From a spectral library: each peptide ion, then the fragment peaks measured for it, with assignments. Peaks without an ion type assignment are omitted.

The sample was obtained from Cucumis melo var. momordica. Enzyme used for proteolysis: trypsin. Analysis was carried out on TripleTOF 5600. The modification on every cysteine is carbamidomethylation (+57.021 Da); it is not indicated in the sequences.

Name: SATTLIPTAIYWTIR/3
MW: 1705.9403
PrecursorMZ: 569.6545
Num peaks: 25
131.082 208 a_2+
136.076 232 immonium Y
159.078 230 b_2+
175.117 55 y_1+
252.134 33 int(PTA-H2O)
270.146 33 int(PTA)
288.202 117 y_2+
298.177 166 int(TTL-H2O)
316.185 69 int(TTL)
343.161 86 b_4-H2O+
383.227 40 int(IPTA)
389.250 124 y_3+
446.260 33 a_5+
456.241 243 b_5-H2O+
474.252 105 b_5+
575.328 595 y_4+
587.338 144 b_6+
738.389 999 y_5+
838.468 71 b_9-H2O+
851.477 252 y_6+
856.481 40 b_9+
922.514 321 y_7+
1023.555 214 y_8+
1102.600 179 y_9-H2O+
1120.617 64 y_9+
Est. probability: 99%

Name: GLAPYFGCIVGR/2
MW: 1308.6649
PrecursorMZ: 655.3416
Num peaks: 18
120.081 27 immonium F
136.077 65 immonium Y
143.118 61 a_2+
169.097 15 int(AP)
171.113 174 b_2+
232.138 27 y_2+
233.128 162 int(PY-CO)
242.151 73 b_3+
261.125 122 int(PY)
331.206 16 y_3+
408.193 39 int(PYF)
604.322 42 y_5+
649.329 16 b_6+
661.345 297 y_6+
808.411 370 y_7+
971.477 240 y_8+
1068.529 999 y_9+
1139.569 52 y_10+
Est. probability: 99%